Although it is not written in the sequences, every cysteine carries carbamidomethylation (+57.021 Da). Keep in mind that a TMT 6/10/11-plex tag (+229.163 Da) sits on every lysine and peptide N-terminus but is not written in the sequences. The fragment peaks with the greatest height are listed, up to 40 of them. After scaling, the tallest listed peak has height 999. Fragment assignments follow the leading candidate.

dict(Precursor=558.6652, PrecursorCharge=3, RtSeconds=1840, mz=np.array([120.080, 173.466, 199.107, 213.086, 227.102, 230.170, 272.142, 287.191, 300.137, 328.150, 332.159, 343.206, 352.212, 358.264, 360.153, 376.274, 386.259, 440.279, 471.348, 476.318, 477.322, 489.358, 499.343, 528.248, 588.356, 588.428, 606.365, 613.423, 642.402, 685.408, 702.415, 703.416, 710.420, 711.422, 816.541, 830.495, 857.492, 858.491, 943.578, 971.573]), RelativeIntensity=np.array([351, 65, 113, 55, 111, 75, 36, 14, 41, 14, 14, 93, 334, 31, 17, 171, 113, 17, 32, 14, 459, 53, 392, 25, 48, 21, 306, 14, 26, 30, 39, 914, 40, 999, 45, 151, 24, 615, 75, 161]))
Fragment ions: 120.080 [imm. F], 199.107 [int PE-CO], 213.086 [int PD], 227.102 [int PE], 230.170 [intact tag], 287.191 [b1], 328.150 [int PET], 343.206 [y4-H2O++], 352.212 [y4++], 358.264 [a2], 360.153 [int PDF], 376.274 [y1], 386.259 [b2], 471.348 [a3], 477.322 [y2], 499.343 [b3], 588.356 [y3-H2O], 606.365 [y3], 685.408 [y4-H2O], 703.416 [y4], 711.422 [b5], 830.495 [a6], 858.491 [b6], 943.578 [a7], 971.573 [b7]
Peptide call: GVLPDFLPETK [high, 99%]
Modified residues: only the fixed ones
Monoisotopic mass: 1672.9806 Da
Error: -4.0 ppm
Cleavages seen: 9 of 10
Protein: Malate synthase (CTHT_0012510, G0S166)
Organism: Chaetomium thermophilum
Precursor neutral mass: 1672.974 Da
Residues the ladder does not order: P4-D5

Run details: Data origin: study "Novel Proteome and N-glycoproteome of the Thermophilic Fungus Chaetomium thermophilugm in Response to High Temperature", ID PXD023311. The specimen is from Thermochaetoides thermophila. Conditions of this sample: strain: CGMCC 3.17990; material: mycelium; medium: CCM medium; time: 3 days growth; temperature: 30, 50 and 55 °C mixed in one TMT set; fraction: 6. Proteolysis was carried out with trypsin. Recorded with HCD fragmentation (instrument: Q Exactive Plus).